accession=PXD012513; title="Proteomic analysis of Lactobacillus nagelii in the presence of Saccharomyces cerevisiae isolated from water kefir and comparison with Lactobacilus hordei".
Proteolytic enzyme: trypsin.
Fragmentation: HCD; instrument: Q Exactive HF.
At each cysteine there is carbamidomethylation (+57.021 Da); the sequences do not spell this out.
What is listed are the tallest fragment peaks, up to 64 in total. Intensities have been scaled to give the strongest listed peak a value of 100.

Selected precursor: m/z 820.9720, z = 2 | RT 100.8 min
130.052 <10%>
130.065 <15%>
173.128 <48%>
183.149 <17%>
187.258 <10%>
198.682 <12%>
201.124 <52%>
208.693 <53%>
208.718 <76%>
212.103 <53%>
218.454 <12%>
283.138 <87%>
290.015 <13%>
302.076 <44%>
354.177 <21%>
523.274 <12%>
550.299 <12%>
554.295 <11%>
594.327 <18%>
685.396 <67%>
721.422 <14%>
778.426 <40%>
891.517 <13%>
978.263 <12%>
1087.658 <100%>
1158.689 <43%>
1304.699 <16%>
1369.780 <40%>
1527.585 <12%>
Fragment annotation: 594.327 = y6, 1087.658 = y11, 1158.689 = y12, 1369.780 = y14, 685.396 = y14(2+), 201.124 = b2, 554.295 = b6, 173.128 = a2, 212.103 = internal PN, 283.138 = internal APN, 354.177 = internal APNA
Top hit: SIAPNAPVIALAGYVGK (confidence 90%)
Calculated monoisotopic mass: 1639.9297 Da; Precursor error: -0.2 ppm; Intensity explained: 58%; Backbone bonds with an ion: 5 of 16; Protein: Glycerate 2-kinase (BSQ49_08895, A0A3S6QQH6); Residues: 314-330; Species: Liquorilactobacillus hordei